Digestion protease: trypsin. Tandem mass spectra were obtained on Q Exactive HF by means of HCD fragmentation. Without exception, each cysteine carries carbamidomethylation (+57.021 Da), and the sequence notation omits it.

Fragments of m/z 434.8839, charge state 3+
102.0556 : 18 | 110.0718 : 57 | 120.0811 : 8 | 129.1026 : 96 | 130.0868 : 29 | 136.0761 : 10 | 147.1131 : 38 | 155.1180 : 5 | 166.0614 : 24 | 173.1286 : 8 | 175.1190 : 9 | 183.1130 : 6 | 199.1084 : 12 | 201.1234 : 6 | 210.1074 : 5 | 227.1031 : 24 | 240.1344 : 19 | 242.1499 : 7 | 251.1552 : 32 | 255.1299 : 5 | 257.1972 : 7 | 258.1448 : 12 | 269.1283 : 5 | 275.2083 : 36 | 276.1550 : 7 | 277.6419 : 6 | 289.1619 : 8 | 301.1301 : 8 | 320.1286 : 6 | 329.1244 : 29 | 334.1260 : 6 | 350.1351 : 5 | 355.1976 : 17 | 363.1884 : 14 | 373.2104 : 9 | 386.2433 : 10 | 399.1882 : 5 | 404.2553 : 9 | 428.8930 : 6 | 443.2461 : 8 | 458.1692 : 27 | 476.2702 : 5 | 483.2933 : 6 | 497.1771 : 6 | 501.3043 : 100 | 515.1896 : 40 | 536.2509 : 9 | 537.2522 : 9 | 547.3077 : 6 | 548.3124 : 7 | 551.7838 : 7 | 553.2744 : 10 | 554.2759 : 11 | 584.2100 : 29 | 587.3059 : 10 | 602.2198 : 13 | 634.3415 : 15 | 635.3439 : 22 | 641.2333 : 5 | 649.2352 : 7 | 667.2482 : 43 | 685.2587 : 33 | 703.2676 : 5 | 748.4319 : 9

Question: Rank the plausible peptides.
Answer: (fo)-HYEGSTVPEKK (probable)

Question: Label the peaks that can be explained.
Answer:
m/z 501.3043: y4
m/z 129.1026: y1-H2O
m/z 110.0718: H immonium
m/z 515.1896: b4
m/z 147.1131: y1
m/z 275.2083: y2
m/z 685.2587: b6-H2O
m/z 251.1552: y4++
m/z 130.0868: y1-NH3
m/z 329.1244: b2
m/z 584.2100: b5-H2O
m/z 458.1692: b3
m/z 166.0614: b1
m/z 227.1031: int(PE)
m/z 240.1344: int(EK-H2O)
m/z 102.0556: E immonium
m/z 355.1976: int(PEK)
m/z 602.2198: b5
m/z 258.1448: int(EK)
m/z 199.1084: int(PE-CO)
m/z 136.0761: Y immonium
m/z 386.2433: y3-H2O
m/z 404.2553: y3
m/z 173.1286: int(TV-CO)
m/z 301.1301: a2
m/z 257.1972: y2-H2O
m/z 242.1499: y4-H2O++
m/z 183.1130: int(TV-H2O)
m/z 201.1234: int(TV)
m/z 483.2933: y4-H2O
m/z 497.1771: b4-H2O
m/z 703.2676: b6
m/z 350.1351: int(YEG)

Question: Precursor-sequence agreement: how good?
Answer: Error +3.6 ppm vs. calculated m/z 434.8823.

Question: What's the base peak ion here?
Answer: m/z 501.3043 is identified as y4, representing the last 4 residues (PEKK), charge 1+.

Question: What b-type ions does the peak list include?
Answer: b1, b2, b3, b4, b5 and b6.